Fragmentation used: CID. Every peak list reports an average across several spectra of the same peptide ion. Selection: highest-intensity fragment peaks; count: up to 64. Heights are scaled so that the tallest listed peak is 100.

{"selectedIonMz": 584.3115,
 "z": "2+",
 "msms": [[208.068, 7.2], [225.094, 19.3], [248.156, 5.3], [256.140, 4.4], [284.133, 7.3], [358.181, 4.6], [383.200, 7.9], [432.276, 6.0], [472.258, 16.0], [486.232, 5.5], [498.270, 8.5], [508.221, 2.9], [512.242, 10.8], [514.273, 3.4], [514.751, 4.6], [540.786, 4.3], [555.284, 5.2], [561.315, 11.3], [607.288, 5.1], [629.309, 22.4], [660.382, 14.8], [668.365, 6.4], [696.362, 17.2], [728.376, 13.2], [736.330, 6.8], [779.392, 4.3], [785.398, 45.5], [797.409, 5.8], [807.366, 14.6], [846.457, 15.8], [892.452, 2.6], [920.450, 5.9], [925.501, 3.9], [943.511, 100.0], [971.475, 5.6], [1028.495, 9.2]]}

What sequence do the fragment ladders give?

The precursor ion (m/z 584.3115, charge 2+) has a neutral mass of 1166.608 Da.

Stepping through the y ions from the C-terminus, beginning from water plus a proton (19.018):
y2 248.156: +229.138 = a gap that could be K + T
y4 432.276: +184.120 = a gap that could be A + L/I
y5 561.315: +129.039 = E
y6 660.382: +99.067 = V
y7 846.457: +186.075 = W
y8 943.511: +97.054 = P
The gap from the last y ion to the whole peptide (MH+) is 224.10, which corresponds to a gap that could be H + S

b series (read from the N-terminus; start 1.007, a proton):
b2 225.094: +224.087 = a gap that could be H + S
b4 508.221: +283.127 = a gap that could be P + W
b5 607.288: +99.067 = V
b6 736.330: +129.042 = E
b7 807.366: +71.036 = A
b8 920.450: +113.084 = L/I
Delta (MH+ - H2O - last b): 229.16 = a gap that could be K + T

The steps fix <224.087>PWVEAL<229.138>, where a mass stands for residues that they leave open. Read L as L or I.

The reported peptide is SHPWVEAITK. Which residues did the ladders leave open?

224.087 Da is SH, whose residues add up to 224.091.
229.138 Da is TK, whose residues add up to 229.143.
Peptide mass: 1166.608 Da (calculated).

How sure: confident
Fragment annotation:
| m/z | ion |
|---|---|
| 248.156 | y2 |
| 432.276 | y4 |
| 561.315 | y5 |
| 660.382 | y6 |
| 846.457 | y7 |
| 943.511 | y8 |
| 472.258 | y8 2+ |
| 540.786 | y9 2+ |
| 225.094 | b2 |
| 508.221 | b4 |
| 607.288 | b5 |
| 736.330 | b6 |
| 807.366 | b7 |
| 920.450 | b8 |
| 925.501 | y8-H2O |
| 892.452 | a8 |
| 256.140 | int(PW-CO) |
| 284.133 | int(PW) |
| 383.200 | int(PWV) |
| 486.232 | int(WVEA) |
| 512.242 | int(PWVE) |
| 696.362 | int(PWVEAI) |